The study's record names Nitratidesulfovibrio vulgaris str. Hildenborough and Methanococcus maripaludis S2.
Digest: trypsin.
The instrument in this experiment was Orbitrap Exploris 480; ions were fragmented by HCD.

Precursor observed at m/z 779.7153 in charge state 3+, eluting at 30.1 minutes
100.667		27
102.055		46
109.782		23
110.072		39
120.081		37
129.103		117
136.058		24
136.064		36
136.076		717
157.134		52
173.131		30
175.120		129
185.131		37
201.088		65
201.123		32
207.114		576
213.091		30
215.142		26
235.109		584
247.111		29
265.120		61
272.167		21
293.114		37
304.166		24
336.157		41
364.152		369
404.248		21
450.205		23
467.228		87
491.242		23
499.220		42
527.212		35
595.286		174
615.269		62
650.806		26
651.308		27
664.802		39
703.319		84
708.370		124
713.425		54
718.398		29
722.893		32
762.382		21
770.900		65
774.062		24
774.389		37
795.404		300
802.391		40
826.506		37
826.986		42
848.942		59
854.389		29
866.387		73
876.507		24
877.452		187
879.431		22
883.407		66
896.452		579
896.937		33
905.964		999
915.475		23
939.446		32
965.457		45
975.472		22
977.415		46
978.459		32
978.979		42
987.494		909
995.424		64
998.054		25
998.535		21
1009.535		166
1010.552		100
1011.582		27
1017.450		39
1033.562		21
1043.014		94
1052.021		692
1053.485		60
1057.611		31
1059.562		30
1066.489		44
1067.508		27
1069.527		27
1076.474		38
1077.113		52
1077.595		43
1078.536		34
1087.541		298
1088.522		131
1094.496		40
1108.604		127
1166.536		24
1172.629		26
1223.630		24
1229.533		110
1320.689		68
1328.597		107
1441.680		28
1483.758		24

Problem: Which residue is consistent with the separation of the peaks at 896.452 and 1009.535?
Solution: The match is leucine or isoleucine (L/I): gap 113.083, residue mass 113.084.

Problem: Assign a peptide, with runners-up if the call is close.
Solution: YAEYGGGRYPDVITSLQYER (confidence 99%)

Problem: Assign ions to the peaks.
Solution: imm. E at 102.055; imm. Y at 136.076; y1 at 175.120; internal AE at 201.088; internal SL at 201.123; a2 at 207.114; internal IT at 215.142; b2 at 235.109; internal EY-CO at 265.120; internal EY at 293.114; y2 at 304.166; a3 at 336.157; b3 at 364.152; y3-NH3 at 450.205; y3 at 467.228; a4 at 499.220; b4 at 527.212; y4 at 595.286; b11++ at 615.269; b12++ at 664.802; y5 at 708.370; y6 at 795.404; y14++ at 848.942; b8 at 854.389; y15++ at 877.452; y7-NH3 at 879.431; y7 at 896.452; y16++ at 905.964; y17-NH3++ at 978.979; y17++ at 987.494; y8 at 1009.535; b9 at 1017.450; y18-H2O++ at 1043.014; y18++ at 1052.021; y19-H2O++ at 1078.536; y19++ at 1087.541; y9 at 1108.604; y10 at 1223.630; b11 at 1229.533; y11 at 1320.689; b12 at 1328.597; b13 at 1441.680; y12 at 1483.758

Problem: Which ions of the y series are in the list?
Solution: y1, y2, y3, y4, y5, y6, y7, y8, y9, y10, y11, y12, y14, y15, y16, y17, y18 and y19.

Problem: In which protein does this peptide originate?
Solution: Heterodisulfide reductase, A subunit (hdrA, Q729E9, Nitratidesulfovibrio vulgaris), residues 340 to 359.

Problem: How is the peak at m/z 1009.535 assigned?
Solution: Ion: y8. m/z: 1009.535. Corresponds to the last 8 residues (ITSLQYER), charge 1+.